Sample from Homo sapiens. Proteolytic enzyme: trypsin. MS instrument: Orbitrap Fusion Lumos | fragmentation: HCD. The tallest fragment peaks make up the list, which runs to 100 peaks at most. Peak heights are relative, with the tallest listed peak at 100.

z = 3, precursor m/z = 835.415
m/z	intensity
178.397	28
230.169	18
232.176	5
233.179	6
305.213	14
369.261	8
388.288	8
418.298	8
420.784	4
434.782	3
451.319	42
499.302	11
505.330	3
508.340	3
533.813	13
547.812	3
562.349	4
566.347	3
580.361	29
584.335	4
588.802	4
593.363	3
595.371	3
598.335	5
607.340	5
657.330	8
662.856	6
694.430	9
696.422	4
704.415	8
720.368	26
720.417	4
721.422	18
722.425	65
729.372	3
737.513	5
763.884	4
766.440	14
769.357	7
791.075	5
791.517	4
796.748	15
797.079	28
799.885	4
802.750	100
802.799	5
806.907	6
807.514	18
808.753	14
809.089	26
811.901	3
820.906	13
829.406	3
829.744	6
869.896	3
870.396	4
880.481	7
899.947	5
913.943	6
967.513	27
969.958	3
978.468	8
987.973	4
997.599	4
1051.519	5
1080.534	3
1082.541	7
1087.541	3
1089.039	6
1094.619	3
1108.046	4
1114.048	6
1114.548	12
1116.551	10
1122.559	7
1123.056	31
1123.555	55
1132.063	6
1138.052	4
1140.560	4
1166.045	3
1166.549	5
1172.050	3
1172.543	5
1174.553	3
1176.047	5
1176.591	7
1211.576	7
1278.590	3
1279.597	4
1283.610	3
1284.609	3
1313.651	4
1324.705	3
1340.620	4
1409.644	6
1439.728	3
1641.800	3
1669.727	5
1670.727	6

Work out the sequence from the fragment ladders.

Given a precursor m/z of 835.415 and a charge of 3+, the neutral mass equals 2503.223 Da.

y ladder from the C-terminus, baseline water + proton = 19.018:
y1 451.319: +432.301 = K(+304.21)
y2 580.361: +129.042 = E
y3 766.440: +186.079 = W
y4 880.481: +114.041 = N
y5 967.513: +87.032 = S
y6 1082.541: +115.028 = D
y7 1211.576: +129.035 = E
y8 1340.620: +129.044 = E
MH+ exceeds the last y ion by 1163.61, corresponding to a stretch of undetermined residues

Start at 1.007 (a proton) and follow the b series from the N-terminus:
b1 737.513: +736.506 = K(+304.21) with the terminal +304.21
b3 997.599: +260.086 = possibly E + M (order not shown)

Joining the ladders at b 997.599 and y 1340.620: 167.02 = S(+79.97)

What the steps support is [+304.2071]-K[+304.2071][260.086 Da]S[+79.9663]EEDSNWEK[+304.2071]; they leave the rest open.

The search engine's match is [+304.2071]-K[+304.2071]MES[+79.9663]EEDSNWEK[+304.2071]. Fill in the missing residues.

ME weighs 260.083, for the gap of 260.086.
Total: 2503.212 Da calculated, 2503.223 Da from the precursor.

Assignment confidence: 99%
Fragment assignments:
m/z 451.319: y1 +K[+304.2071]
m/z 580.361: y2 +E
m/z 766.440: y3 +W
m/z 880.481: y4 +N
m/z 967.513: y5 +S
m/z 1082.541: y6 +D
m/z 1211.576: y7 +E
m/z 1340.620: y8 +E
m/z 737.513: b1 +[+304.2071]-K[+304.2071]
m/z 369.261: b1(2+)
m/z 434.782: b2(2+) +M
m/z 997.599: b3 +E
m/z 499.302: b3(2+)
m/z 769.357: b7(2+)
m/z 869.896: b9(2+) +SN
m/z 562.349: y2-18
m/z 1409.644: y9-98
m/z 1669.727: y11-98
m/z 533.813: b4-98(2+)
m/z 598.335: b5-98(2+)
m/z 1324.705: b6-98
m/z 662.856: b6-98(2+)
m/z 1439.728: b7-98
m/z 720.368: b7-98(2+)
m/z 763.884: b8-98(2+)
m/z 820.906: b9-98(2+)
m/z 913.943: b10-98(2+)
m/z 978.468: b11-98(2+)
m/z 802.750: parent-98(3+)
m/z 829.406: parent-18(3+)
m/z 305.213: tag ion
m/z 829.744: parent-18(3+) isotope
m/z 870.396: b9(2+) isotope
m/z 1670.727: y11-98 isotope